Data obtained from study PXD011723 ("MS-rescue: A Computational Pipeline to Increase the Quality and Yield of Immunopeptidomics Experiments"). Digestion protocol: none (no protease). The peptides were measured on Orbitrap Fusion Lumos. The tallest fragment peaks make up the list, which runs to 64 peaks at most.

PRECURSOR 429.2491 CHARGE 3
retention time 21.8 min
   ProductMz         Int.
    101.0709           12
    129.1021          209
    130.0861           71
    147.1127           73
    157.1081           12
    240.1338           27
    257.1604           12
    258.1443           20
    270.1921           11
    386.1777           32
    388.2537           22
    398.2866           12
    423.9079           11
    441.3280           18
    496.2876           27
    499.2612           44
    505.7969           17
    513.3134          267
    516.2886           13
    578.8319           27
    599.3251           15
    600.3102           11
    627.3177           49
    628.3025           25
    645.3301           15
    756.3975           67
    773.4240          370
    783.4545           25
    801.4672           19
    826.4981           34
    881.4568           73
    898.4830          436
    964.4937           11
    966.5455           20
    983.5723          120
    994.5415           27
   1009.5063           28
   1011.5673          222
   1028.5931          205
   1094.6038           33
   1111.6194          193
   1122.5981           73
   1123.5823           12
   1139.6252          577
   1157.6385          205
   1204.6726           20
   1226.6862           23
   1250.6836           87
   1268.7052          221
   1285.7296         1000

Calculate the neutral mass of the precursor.
The expression (m/z − 1.00728) × 3 evaluates to 1284.725 Da.

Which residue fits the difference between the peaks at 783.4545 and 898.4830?
Gap 115.0285: aspartate (D), residue mass 115.0269.

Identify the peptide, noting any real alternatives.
{"RLKDNRDLQK": "99%"}

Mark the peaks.
- 101.0709: imm. Q
- 129.1021: y1-H2O
- 130.0861: y1-NH3
- 147.1127: y1
- 257.1604: b4 2+
- 258.1443: y2-NH3
- 270.1921: b2
- 386.1777: DNR internal
- 388.2537: y3
- 398.2866: b3
- 496.2876: b4-NH3
- 499.2612: NRDL internal
- 513.3134: b4
- 756.3975: y6-NH3
- 773.4240: y6
- 783.4545: b6
- 881.4568: b7-NH3
- 898.4830: b7
- 983.5723: a8
- 994.5415: b8-NH3
- 1011.5673: b8
- 1111.6194: y9-H2O
- 1122.5981: b9-NH3
- 1139.6252: b9
- 1285.7296: precursor

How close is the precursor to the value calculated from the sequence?
By calculation the m/z is 429.2494, which means an error of -0.6 ppm.

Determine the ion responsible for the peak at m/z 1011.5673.
The peak at m/z 1011.5673 comes from b8, that is, the first 8 residues (RLKDNRDL), charge 1+.

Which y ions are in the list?
y1, y3 and y6.

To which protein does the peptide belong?
Spectrin beta chain, non-erythrocytic 1 (SPTBN1, Q01082), residues 1270 to 1279.